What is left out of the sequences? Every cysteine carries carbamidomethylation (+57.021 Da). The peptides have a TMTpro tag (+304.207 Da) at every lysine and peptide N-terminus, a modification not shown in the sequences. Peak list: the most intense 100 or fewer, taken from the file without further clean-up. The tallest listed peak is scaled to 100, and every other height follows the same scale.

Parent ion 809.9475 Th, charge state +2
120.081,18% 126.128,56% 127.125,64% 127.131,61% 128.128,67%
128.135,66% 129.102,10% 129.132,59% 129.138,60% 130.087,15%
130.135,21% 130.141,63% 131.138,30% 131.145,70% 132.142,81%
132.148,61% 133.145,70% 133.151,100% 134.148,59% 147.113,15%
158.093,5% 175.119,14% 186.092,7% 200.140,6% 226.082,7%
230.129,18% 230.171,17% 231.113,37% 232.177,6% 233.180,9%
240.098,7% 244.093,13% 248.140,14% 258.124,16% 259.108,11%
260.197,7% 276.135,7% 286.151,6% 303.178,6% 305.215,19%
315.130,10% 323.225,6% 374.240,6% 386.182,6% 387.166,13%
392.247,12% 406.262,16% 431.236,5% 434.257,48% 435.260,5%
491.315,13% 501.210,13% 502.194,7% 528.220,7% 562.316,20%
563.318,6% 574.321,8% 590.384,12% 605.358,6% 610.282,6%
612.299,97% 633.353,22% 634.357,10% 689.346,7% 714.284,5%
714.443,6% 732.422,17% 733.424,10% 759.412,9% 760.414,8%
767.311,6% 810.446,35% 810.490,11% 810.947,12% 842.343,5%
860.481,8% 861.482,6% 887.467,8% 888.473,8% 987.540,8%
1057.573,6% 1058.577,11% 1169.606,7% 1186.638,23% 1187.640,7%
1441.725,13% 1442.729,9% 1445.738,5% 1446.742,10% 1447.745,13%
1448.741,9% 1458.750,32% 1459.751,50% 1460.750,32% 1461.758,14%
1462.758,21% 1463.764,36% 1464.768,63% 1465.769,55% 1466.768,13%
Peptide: EQAVQSLQQQR
Posterior probability: 99%
Molecular formula: C61[13C]7H116N20[15N]2O23; Precursor mass error: +2.8 ppm; Bonds covered: 8 of 10; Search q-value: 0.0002; Protein: Early endosome antigen 1 (Eea1, A0A8I6AIN6); Species: Rattus norvegicus; Stretches of unproven order: S6-Q8
Fragment annotation: reporter (126.128); reporter (127.125); reporter (127.131); reporter (128.128); reporter (128.135); reporter (129.132); reporter (129.138); reporter (130.135); reporter (130.141); reporter (131.138); reporter (131.145); reporter (132.142); reporter (132.148); reporter (133.145); reporter (133.151); reporter (134.148); y1-17 (158.093); y1 (175.119); y2-17 (286.151); y2 (303.178); cleaved tag (305.215); a1 (406.262); y3 (431.236); b1 (434.257); b1 iso1 (435.260); b2 (562.316); b2 iso1 (563.318); a3 (605.358); b3 (633.353); b3 iso1 (634.357); b4 (732.422); b4 iso1 (733.424); y6 (759.412); y6 iso1 (760.414); b5 (860.481); b5 iso1 (861.482); y7 (887.467); y7 iso1 (888.473); y9 (1057.573)

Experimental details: Source organism: Rattus norvegicus. Recorded for this sample: material: whole brain. The digest was prepared with trypsin. Measured on Orbitrap Fusion (HCD).